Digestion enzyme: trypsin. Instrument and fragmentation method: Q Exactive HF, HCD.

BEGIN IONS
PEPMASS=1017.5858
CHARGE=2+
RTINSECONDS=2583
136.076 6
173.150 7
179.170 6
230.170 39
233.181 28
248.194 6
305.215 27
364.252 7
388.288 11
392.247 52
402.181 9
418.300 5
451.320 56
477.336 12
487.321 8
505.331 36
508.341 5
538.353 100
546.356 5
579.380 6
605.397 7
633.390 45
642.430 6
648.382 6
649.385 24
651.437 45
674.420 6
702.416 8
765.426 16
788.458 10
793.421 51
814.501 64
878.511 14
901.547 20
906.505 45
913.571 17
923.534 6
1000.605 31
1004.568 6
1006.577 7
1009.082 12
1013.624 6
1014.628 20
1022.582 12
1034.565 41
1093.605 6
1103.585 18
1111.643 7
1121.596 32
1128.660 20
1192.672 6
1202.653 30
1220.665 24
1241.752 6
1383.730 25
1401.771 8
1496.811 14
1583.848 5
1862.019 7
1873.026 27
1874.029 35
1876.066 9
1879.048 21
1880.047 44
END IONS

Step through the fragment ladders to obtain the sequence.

A precursor at m/z 1017.5858 with charge 2+ means a neutral mass of 2033.157 Da.

y ladder from the C-terminus, baseline water + proton = 19.018:
y1 451.320: +432.302 = K(+304.21)
y2 538.353: +87.033 = S
y3 651.437: +113.084 = L/I
y4 814.501: +163.064 = Y
y5 913.571: +99.070 = V
y6 1000.605: +87.034 = S
y7 1128.660: +128.055 = Q
y8 1241.752: +113.092 = L/I
y9 1401.771: +160.019 = C(+57.02)
Final y -> MH+: 632.39 = a stretch of undetermined residues

b series, read from the N-terminus, starting from a proton (1.007):
b1 392.247: +391.240 = S with the terminal +304.21
b2 505.331: +113.084 = L/I
b3 633.390: +128.059 = Q
b4 793.421: +160.031 = C(+57.02)
b5 906.505: +113.084 = L/I
b6 1034.565: +128.060 = Q
b7 1121.596: +87.031 = S
b8 1220.665: +99.069 = V
b9 1383.730: +163.065 = Y
b10 1496.811: +113.081 = L/I
b11 1583.848: +87.037 = S
How far from the last b ion to MH+ minus water? 432.31 = K(+304.21)

The peptide assignment is (+304.21)-SIQC(+57.02)IQSVYISK(+304.21), for which the calculated mass is 2033.148 Da. The ladders do not distinguish L from I.

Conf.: 0.99
Assigned peaks:
- 136.076: imm Y
- 305.215: tag ion
- 364.252: a_1
- 392.247: b_1
- 402.181: internal-IQC(+57.02)
- 451.320: y_1
- 477.336: a_2
- 487.321: b_2-H2O
- 505.331: b_2
- 538.353: y_2
- 605.397: a_3
- 633.390: b_3
- 651.437: y_3
- 765.426: y_10(2+)
- 793.421: b_4
- 814.501: y_4
- 878.511: a_5
- 906.505: b_5
- 913.571: y_5
- 1000.605: y_6
- 1034.565: b_6
- 1093.605: a_7
- 1103.585: b_7-H2O
- 1111.643: y_7-NH3
- 1121.596: b_7
- 1128.660: y_7
- 1192.672: a_8
- 1202.653: b_8-H2O
- 1220.665: b_8
- 1241.752: y_8
- 1383.730: b_9
- 1401.771: y_9
- 1496.811: b_10
- 1583.848: b_11